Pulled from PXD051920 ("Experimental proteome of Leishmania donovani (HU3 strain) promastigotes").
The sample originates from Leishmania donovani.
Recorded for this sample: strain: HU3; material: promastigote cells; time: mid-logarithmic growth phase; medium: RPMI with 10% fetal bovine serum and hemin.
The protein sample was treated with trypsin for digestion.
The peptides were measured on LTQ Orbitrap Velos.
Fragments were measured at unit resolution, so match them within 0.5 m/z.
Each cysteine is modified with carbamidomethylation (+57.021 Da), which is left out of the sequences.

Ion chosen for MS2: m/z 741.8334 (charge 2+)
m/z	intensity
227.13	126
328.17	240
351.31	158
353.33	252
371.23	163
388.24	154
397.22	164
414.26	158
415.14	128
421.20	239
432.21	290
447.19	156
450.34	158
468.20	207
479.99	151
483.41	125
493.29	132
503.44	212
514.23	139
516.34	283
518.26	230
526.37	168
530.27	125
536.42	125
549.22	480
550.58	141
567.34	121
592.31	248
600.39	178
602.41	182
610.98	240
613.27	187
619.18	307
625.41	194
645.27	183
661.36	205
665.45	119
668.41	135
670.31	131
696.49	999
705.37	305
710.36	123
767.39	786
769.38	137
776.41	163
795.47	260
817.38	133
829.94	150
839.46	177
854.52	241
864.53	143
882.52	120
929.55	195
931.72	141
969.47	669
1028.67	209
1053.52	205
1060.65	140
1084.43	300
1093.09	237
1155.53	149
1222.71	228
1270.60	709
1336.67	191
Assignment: LVDADDSAFQMDR (prob. 0.99)
Precursor mass error: +4.4 ppm
Backbone bonds with an ion: 9 of 12
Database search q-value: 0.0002
Fragment matches: 328.17 is b3, 371.23 is a4, 421.20 is y3, 514.23 is b5, 549.22 is y4, 696.49 is y5, 767.39 is y6, 769.38 is b8-H2O, 854.52 is y7, 969.47 is y8, 1084.43 is y9, 1155.53 is y10, 1270.60 is y11